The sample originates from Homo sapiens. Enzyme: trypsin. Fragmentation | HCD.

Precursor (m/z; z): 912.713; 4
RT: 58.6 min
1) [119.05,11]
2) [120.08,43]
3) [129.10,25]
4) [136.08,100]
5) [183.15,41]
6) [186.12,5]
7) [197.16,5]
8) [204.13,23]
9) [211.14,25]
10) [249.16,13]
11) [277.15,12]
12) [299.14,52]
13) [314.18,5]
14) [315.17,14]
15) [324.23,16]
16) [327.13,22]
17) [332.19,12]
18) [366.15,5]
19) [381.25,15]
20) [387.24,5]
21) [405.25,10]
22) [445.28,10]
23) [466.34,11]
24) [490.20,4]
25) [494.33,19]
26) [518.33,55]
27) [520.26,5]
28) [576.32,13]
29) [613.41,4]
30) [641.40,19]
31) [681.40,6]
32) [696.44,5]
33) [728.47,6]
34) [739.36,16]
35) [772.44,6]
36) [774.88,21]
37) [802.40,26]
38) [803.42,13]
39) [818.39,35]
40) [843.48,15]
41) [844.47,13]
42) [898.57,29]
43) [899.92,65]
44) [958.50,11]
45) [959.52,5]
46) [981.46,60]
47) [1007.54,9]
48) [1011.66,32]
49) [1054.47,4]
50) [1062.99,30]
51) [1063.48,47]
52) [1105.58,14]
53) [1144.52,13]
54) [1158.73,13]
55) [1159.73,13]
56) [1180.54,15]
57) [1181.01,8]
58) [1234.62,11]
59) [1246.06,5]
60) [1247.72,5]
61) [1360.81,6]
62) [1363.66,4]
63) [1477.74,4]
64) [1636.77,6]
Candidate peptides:
- KYLLPILGLFMAYYYYSANEEFRPEMLQGK, 99%
PTMs: none | Explained intensity: 86% | Taxon: Homo sapiens | Observed mass: 3646.823 Da
Fragment matches: F immonium = 120.08 | y1-H2O = 129.10 | Y immonium = 136.08 | internal LP-CO = 183.15 | y2-H2O = 186.12 | y2 = 204.13 | internal LP = 211.14 | internal YL-CO = 249.16 | internal YL = 277.15 | internal YY-CO = 299.14 | y3-H2O = 314.18 | y3-NH3 = 315.17 | internal LLP = 324.23 | internal YY = 327.13 | y3 = 332.19 | internal MAY = 366.15 | internal PILG = 381.25 | b3-H2O = 387.24 | b3 = 405.25 | y4 = 445.28 | internal YYY = 490.20 | internal PILGL = 494.33 | b4 = 518.33 | y5 = 576.32 | internal PILGLF = 641.40 | b6 = 728.47 | y12++ = 739.36 | y13++ = 774.88 | y7 = 802.40 | y14++ = 818.39 | b8 = 898.57 | y15++ = 899.92 | y16++ = 981.46 | b9 = 1011.66 | y17-NH3++ = 1054.47 | y17++ = 1062.99 | y17++ M+1 = 1063.48 | y9 = 1105.58 | y18++ = 1144.52 | b10 = 1158.73 | b10 M+1 = 1159.73 | y10 = 1234.62 | b12 = 1360.81 | y11 = 1363.66